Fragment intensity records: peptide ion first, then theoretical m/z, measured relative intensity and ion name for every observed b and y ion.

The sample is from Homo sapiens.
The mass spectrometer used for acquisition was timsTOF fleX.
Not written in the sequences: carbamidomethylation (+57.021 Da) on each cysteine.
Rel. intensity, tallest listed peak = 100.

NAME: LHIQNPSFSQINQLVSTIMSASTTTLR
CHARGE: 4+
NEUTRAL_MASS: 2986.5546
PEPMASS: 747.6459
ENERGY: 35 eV
#Ion m/z	Height	Ion
389.251	82.42	y3
469.248	67.19	b8(2+)
512.764	86.38	b9(2+)
606.336	36.79	b5
633.336	60.01	b11(2+)
634.829	91.21	y12(2+)
678.378	100.00	y6
684.364	81.59	y13(2+)
703.389	40.80	b6
740.906	73.58	y14(2+)
749.415	47.19	y7
754.386	35.21	b13(2+)
790.421	47.19	b7
810.928	83.20	b14(2+)
836.447	74.41	y8
860.462	58.40	b15(2+)
937.489	53.61	b8
967.488	54.39	y9
1080.572	56.01	y10
1099.578	48.80	y20(2+)
1152.580	36.79	b10

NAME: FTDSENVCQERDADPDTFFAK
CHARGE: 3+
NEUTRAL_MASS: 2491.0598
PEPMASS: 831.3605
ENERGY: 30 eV
#Ion m/z	Height	Ion
451.182	81.64	b4
563.756	100.00	y10(2+)
580.225	11.22	b5
613.334	12.24	y5
694.268	60.21	b6
706.328	52.05	y12(2+)
741.302	83.69	b12(2+)
825.414	13.27	y7
834.334	50.00	b14(2+)
850.373	82.67	y14(2+)
1021.450	93.90	y17(2+)
1122.479	66.31	y19(2+)
1126.505	28.56	y10
1173.003	87.74	y20(2+)
1173.484	78.56	b20(2+)

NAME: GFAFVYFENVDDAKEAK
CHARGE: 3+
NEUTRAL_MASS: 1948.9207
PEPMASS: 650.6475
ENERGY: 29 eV
#Ion m/z	Height	Ion
205.097	80.71	b2
276.134	68.41	b3
633.304	100.00	y11(2+)
685.334	19.30	b6
714.836	49.12	y12(2+)
764.370	65.77	y13(2+)
776.378	39.48	y7
837.904	96.48	y14(2+)
873.423	56.15	y15(2+)
1118.532	37.72	y10
1265.601	35.96	y11
1428.664	76.32	y12

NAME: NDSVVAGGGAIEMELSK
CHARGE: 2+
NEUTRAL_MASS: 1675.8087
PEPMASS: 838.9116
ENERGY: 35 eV
#Ion m/z	Height	Ion
230.077	100.00	b2
234.145	52.39	y2
416.178	34.91	b4
515.246	95.21	b5
586.283	44.43	b6
607.312	80.96	y5
643.305	87.30	b7
700.326	38.09	b8
736.355	8.73	y6
828.385	32.54	b10
920.476	13.49	y8
941.469	20.63	b11
977.497	7.93	y9
1034.519	19.84	y10
1070.511	10.31	b12
1091.540	77.00	y11
1162.577	21.42	y12
1201.552	72.22	b13
1261.646	26.20	y13
1330.594	32.54	b14
1360.714	62.70	y14

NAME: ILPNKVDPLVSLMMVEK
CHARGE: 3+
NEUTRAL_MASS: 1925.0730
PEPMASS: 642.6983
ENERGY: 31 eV
#Ion m/z	Height	Ion
227.175	54.10	b2
375.224	33.15	y3
419.214	61.23	y7(2+)
439.261	26.54	b8(2+)
468.748	59.72	y8(2+)
495.803	30.62	b9(2+)
506.264	45.92	y4
545.337	41.85	b10(2+)
573.817	42.85	y10(2+)
631.330	48.46	y11(2+)
637.305	40.82	y5
665.434	46.44	b6
744.912	28.56	y13(2+)
750.389	21.42	y6
776.435	24.49	b14(2+)
780.461	32.64	b7
801.933	30.62	y14(2+)
837.421	67.33	y7
850.460	100.00	y15(2+)
877.514	28.56	b8
890.491	25.51	b16(2+)
907.002	32.15	y16(2+)
936.489	32.64	y8
990.598	19.38	b9
1049.573	17.35	y9
1146.626	17.86	y10
1261.653	41.85	y11
1360.721	12.24	y12

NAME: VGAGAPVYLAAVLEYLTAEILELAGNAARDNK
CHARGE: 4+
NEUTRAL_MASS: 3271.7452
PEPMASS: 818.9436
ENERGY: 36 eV
#Ion m/z	Height	Ion
261.156	45.73	y2
356.193	40.21	b5
532.284	39.18	y4
552.314	15.58	b7
579.797	36.69	y11(2+)
636.339	40.21	y12(2+)
674.358	31.15	y6
692.881	51.76	y13(2+)
715.377	36.18	b8
757.402	29.15	y14(2+)
788.401	27.64	y7
792.921	19.09	y15(2+)
828.461	51.27	b9
843.444	70.36	y16(2+)
845.422	5.03	y8
899.499	51.27	b10
899.987	47.24	y17(2+)
916.460	22.61	y9
970.536	39.18	b11
981.518	71.34	y18(2+)
1029.544	36.18	y10
1046.039	100.00	y19(2+)
1069.604	36.18	b12
1102.582	52.78	y20(2+)
1152.116	28.64	y21(2+)
1158.586	25.63	y11
1182.688	13.56	b13
1187.634	63.82	y22(2+)
1223.153	52.78	y23(2+)
1279.695	32.15	y24(2+)
1361.227	33.15	y25(2+)
1384.754	18.09	y13
1459.287	29.15	y27(2+)

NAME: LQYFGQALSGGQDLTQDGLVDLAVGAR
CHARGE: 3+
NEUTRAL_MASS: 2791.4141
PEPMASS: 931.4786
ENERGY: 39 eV
#Ion m/z	Height	Ion
303.178	26.43	y3
402.246	58.55	y4
405.213	25.71	b3
473.283	10.00	y5
552.282	35.71	b4
586.367	30.72	y6
607.330	32.87	y12(2+)
609.303	39.28	b5
701.394	97.86	y7
714.396	74.26	y14(2+)
737.362	46.43	b6
800.462	70.02	y8
808.399	58.55	b7
892.961	60.70	y18(2+)
913.547	85.74	y9
921.483	44.29	b8
936.477	100.00	y19(2+)
970.568	30.72	y10
993.019	17.86	y20(2+)
1008.515	50.00	b9
1028.537	40.72	y21(2+)
1065.536	29.28	b10
1085.595	19.29	y11
1092.566	45.71	y22(2+)
1122.558	32.14	b11
1213.654	37.13	y12
1250.616	7.14	b12
1314.701	19.29	y13
1365.643	25.00	b13
1478.727	45.71	b14

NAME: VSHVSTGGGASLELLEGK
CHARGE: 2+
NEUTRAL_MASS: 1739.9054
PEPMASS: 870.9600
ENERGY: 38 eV
#Ion m/z	Height	Ion
324.167	30.71	b3
333.177	37.79	y3
423.235	37.79	b4
510.267	48.02	b5
559.345	57.47	y5
611.315	100.00	b6
688.388	47.24	y6
959.541	40.94	y9
1231.653	25.20	y13

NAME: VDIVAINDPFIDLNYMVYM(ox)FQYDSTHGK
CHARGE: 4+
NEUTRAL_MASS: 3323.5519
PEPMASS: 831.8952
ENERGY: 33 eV
#Ion m/z	Height	Ion
328.187	62.89	b3
427.255	21.81	b4
498.292	38.92	b5
529.273	27.64	y5
541.749	32.74	y9(2+)
611.376	100.00	b6
644.300	21.09	y6
696.798	17.09	y11(2+)
725.419	33.45	b7
746.332	33.45	y12(2+)
807.363	30.54	y7
811.853	32.37	y13(2+)
840.446	42.19	b8
893.384	33.08	y14(2+)
935.422	12.73	y8
937.499	26.54	b9
950.406	25.46	y15(2+)
1006.948	45.46	y16(2+)
1064.461	45.83	y17(2+)
1082.490	16.00	y9
1084.567	37.08	b10
1121.003	34.18	y18(2+)
1194.537	18.18	y19(2+)
1243.064	19.27	y20(2+)
1312.678	4.73	b12

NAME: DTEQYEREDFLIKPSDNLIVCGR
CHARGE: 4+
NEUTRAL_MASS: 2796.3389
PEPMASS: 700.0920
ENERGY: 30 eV
#Ion m/z	Height	Ion
346.124	66.36	b3
392.171	80.52	y3
474.183	27.44	b4
491.239	100.00	y4
526.220	85.84	b8(2+)
604.324	77.88	y5
629.832	58.40	y11(2+)
637.246	55.76	b5
686.374	96.48	y12(2+)
717.408	32.74	y6
816.451	56.64	y14(2+)
946.477	23.89	y8
1040.977	96.48	b17(2+)
1097.519	83.20	b18(2+)
1166.460	24.78	b9

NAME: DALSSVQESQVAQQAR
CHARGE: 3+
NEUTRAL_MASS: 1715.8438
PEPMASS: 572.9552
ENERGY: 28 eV
#Ion m/z	Height	Ion
246.156	14.28	y2
251.640	21.22	y4(2+)
287.159	25.83	y5(2+)
300.155	18.70	b3
374.215	18.91	y3
387.187	21.22	b4
400.722	31.93	y7(2+)
444.238	15.55	y8(2+)
474.219	17.65	b5
502.273	34.67	y4
508.760	25.22	y9(2+)
572.789	21.85	y10(2+)
573.288	14.28	b6
573.310	25.42	y5
622.323	22.69	y11(2+)
665.839	14.28	y12(2+)
672.379	100.00	y6
701.346	30.47	b7
709.355	18.27	y13(2+)
765.897	18.48	y14(2+)
800.437	15.12	y7
801.416	16.17	y15(2+)
830.389	39.50	b8
887.469	34.67	y8
917.421	14.49	b9
1016.512	14.07	y9
1045.480	14.92	b10
1144.548	9.45	b11
1144.571	18.48	y10
1243.639	19.54	y11

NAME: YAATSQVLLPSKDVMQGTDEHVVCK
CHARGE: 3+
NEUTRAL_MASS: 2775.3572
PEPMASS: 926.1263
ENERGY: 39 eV
#Ion m/z	Height	Ion
306.145	95.51	b3
307.143	92.77	y2
386.195	78.37	y6(2+)
406.212	55.86	y3
407.193	81.10	b4
622.283	20.72	b6
721.352	69.38	b7
771.382	26.12	y6
834.436	47.75	b8
915.430	83.79	y16(2+)
947.520	29.74	b9
971.972	42.33	y17(2+)
987.456	24.33	y8
1028.514	100.00	y18(2+)
1044.478	58.54	y9
1078.048	77.49	y19(2+)
1142.077	56.74	y20(2+)
1185.593	63.96	y21(2+)
1604.835	43.24	b15

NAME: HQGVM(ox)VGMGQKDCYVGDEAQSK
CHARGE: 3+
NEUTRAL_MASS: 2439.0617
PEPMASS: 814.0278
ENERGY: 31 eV
#Ion m/z	Height	Ion
266.125	97.90	b2
433.241	35.79	y4
562.283	87.35	y5
668.318	72.61	b6
677.310	66.31	y6
725.340	58.94	b7
734.332	13.68	y7
833.400	62.11	y8
939.900	21.06	b17(2+)
996.463	21.06	y9
1004.422	61.04	b18(2+)
1039.940	41.06	b19(2+)
1103.969	56.84	b20(2+)
1147.485	65.28	b21(2+)
1152.009	100.00	y21(2+)